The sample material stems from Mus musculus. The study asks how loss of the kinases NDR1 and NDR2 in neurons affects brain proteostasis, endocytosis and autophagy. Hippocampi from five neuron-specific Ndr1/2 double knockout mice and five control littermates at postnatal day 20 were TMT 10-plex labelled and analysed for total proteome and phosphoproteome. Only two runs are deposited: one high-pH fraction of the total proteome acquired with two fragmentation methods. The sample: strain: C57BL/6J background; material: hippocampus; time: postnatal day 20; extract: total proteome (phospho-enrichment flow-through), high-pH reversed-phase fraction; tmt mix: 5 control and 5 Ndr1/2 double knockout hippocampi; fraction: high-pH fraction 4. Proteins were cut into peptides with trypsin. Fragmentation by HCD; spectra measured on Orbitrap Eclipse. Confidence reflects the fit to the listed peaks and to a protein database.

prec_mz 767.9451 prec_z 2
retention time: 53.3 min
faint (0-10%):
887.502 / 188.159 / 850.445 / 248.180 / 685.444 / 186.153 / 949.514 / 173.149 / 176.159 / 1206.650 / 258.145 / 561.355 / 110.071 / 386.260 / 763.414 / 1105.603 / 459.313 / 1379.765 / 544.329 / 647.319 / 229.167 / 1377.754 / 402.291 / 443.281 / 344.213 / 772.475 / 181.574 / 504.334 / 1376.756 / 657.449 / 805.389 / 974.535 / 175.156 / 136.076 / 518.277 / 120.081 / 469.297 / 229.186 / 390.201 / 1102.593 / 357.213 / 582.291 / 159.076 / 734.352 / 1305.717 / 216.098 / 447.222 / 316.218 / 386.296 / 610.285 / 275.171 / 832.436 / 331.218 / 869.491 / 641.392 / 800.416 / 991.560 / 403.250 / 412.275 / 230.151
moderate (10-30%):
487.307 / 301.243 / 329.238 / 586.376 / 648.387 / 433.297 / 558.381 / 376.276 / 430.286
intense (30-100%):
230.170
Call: (+229.16)-VTGVVSDSQGK(+229.16)
Assignment confidence: high
PTMs: a TMT 6/10/11-plex tag on the N-terminus and a TMT 6/10/11-plex tag on K11 | Chemical formula: C60[13C]8H117N15[15N]2O22 | Monoisotopic mass: 1533.8768 Da | Mass error: -0.8 ppm | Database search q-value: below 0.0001 | Protein: Oxysterol-binding protein 2 (Osbp2, Q5QNQ6) | Taxon: Mus musculus | Order taken from the database: none
Assigned peaks: {"y1": 376.276, "y2": 433.297, "y3": 561.355, "y4": 648.387, "y5": 763.414, "y6": 850.445, "y7": 949.514, "y9": 1105.603, "y10": 1206.650, "b1": 329.238, "b2": 430.286, "b3": 487.307, "b4": 586.376, "b5": 685.444, "b6": 772.475, "b7": 887.502, "b8": 974.535, "b9": 1102.593, "y3-NH3": 544.329, "y6-H2O": 832.436, "b2-H2O": 412.275, "b3-H2O": 469.297, "b7-H2O": 869.491, "a1": 301.243, "a2": 402.291, "a3": 459.313, "a4": 558.381, "a5": 657.449, "int TG": 159.076, "int SQ": 216.098, "int TGV": 258.145, "int TGVV": 357.213, "intact tag": 230.170}